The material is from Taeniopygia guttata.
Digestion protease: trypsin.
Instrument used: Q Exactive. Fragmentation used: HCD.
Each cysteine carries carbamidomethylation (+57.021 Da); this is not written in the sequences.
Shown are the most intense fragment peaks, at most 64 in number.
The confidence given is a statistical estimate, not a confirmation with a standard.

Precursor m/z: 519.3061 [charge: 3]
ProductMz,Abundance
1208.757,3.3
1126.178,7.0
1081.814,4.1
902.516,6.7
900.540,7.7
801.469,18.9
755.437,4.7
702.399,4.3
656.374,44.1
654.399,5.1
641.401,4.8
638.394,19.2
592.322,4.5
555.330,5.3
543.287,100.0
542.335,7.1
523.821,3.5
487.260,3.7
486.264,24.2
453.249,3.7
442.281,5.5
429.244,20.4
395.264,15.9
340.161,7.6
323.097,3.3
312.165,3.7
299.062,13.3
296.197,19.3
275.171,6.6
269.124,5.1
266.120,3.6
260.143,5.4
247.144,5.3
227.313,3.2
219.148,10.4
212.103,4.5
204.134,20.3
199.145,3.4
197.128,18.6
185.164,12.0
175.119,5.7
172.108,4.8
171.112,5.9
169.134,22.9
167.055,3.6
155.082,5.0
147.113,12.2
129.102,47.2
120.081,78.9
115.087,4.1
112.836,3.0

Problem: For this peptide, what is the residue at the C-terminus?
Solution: Lysine, symbol K.

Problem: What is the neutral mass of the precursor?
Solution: By the relation M = (m/z − 1.00728) × 3, M is 1554.896 Da.

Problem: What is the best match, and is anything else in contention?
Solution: MKPVVVFVLGGPGAGK
Match probability: 99%

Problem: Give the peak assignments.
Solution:
120.081: immonium F
129.102: y1-18
147.113: y1
155.082: int. GP
169.134: int. PV-28
171.112: int. LG
197.128: int. PV
199.145: int. VV
204.134: y2
212.103: int. GGP
219.148: int. VF-28
247.144: int. VF
260.143: b2
269.124: int. GGPG
275.171: y3
296.197: int. PVV
395.264: int. PVVV
429.244: y5
486.264: y6
542.335: int. PVVVF
543.287: y7
555.330: b5
641.401: int. PVVVFV
654.399: b6
656.374: y8
755.437: y9
801.469: b7
900.540: b8
902.516: y10

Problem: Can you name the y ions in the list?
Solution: y1, y2, y3, y5, y6, y7, y8, y9 and y10.

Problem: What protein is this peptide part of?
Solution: UMP-CMP kinase (CMPK1, H0ZE11), residues 1 to 16.

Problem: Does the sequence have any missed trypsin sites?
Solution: Zero missed sites.

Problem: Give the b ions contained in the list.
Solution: b2, b5, b6, b7 and b8.